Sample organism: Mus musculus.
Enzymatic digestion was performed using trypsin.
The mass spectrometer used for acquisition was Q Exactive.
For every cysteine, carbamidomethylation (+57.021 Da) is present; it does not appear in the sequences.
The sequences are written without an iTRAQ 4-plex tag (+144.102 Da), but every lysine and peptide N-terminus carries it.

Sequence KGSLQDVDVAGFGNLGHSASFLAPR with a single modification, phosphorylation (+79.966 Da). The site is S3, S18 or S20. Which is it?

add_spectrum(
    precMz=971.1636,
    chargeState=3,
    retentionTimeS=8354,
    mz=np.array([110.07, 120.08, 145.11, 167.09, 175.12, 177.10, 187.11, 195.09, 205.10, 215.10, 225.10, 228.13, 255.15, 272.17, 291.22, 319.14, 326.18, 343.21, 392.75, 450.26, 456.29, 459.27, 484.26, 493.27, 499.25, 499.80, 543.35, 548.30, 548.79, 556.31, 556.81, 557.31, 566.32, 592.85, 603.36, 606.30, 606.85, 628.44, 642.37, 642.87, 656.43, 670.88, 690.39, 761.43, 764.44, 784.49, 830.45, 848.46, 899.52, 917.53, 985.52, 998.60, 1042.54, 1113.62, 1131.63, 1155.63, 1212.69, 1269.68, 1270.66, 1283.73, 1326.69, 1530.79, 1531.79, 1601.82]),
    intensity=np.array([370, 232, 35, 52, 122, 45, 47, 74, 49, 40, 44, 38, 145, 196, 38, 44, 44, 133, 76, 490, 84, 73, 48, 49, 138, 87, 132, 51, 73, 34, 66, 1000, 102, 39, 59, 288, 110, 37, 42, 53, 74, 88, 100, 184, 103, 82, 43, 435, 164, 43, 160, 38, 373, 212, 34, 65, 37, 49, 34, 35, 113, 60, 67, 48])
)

It is on S3, making the peptide KGS(ph)LQDVDVAGFGNLGHSASFLAPR. S3 fits b8++ at 606.30, y8 at 848.46 and y10 at 1042.54; the alternative, S18, fails to. Evidence: b8++ at 606.30, y8 at 848.46 and y10 at 1042.54. Fits S3. Does not fit S20.

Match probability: 99%
Explained peaks: imm. H (110.07), imm. F (120.08), intact tag (145.11), internal GH-CO (167.09), y1 (175.12), internal GF-CO (177.10), internal DV-CO (187.11), internal GH (195.09), internal GF (205.10), internal DV (215.10), internal HS (225.10), internal NL (228.13), y2-NH3 (255.15), y2 (272.17), internal FGN (319.14), y3-NH3 (326.18), y3 (343.21), b5-H3PO4++ (392.75), b6-H3PO4++ (450.26), y4 (456.29), y9-H2O++ (484.26), y9++ (493.27), b6++ (499.25), b7-H3PO4++ (499.80), b3-H3PO4 (543.35), b8-H3PO4++ (557.31), y5 (603.36), b8++ (606.30), b9-H3PO4++ (606.85), b10-H3PO4++ (642.37), b10-H3PO4++ M+1 (642.87), b4-H3PO4 (656.43), b11-H3PO4++ (670.88), y6 (690.39), y7 (761.43), b5-H3PO4 (784.49), y8-H2O (830.45), y8 (848.46), b6-H3PO4 (899.52), y9 (985.52), b7-H3PO4 (998.60), y10 (1042.54), b8-H3PO4 (1113.62), y11 (1155.63), b9-H3PO4 (1212.69), y12 (1269.68), b10-H3PO4 (1283.73), y13 (1326.69), y15 (1530.79), y15 M+1 (1531.79), y16 (1601.82)